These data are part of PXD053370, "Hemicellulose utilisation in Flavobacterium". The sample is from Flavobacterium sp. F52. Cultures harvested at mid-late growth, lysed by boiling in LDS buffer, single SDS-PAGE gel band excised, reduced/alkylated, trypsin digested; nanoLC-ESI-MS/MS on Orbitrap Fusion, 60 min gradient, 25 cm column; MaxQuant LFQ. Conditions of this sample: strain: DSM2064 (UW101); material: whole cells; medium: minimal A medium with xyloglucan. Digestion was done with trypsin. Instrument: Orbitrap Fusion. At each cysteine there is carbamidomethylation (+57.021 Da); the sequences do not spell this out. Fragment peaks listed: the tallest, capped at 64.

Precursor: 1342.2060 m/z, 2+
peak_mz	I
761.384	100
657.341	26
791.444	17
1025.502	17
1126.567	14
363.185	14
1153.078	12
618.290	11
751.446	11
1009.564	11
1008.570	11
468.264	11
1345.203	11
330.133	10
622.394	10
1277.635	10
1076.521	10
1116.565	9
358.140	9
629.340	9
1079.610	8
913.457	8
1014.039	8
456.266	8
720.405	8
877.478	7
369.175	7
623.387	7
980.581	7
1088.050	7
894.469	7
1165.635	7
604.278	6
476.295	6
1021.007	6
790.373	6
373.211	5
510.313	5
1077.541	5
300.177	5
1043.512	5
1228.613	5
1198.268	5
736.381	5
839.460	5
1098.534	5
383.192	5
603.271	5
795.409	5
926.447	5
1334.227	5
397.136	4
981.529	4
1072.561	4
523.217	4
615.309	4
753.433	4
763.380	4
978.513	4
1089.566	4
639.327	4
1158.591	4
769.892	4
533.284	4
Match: LTEAELPDGVTPSLAPLSTAVGEIFR
Certainty: 60%
Neutral mass: 2682.397 Da
Interpreted peaks: {"639.327": "b6-18", "657.341": "b6", "720.405": "y6", "736.381": "b7-18", "791.444": "y7", "926.447": "b9", "1014.039": "y20^2", "1025.502": "b10", "1126.567": "b11"}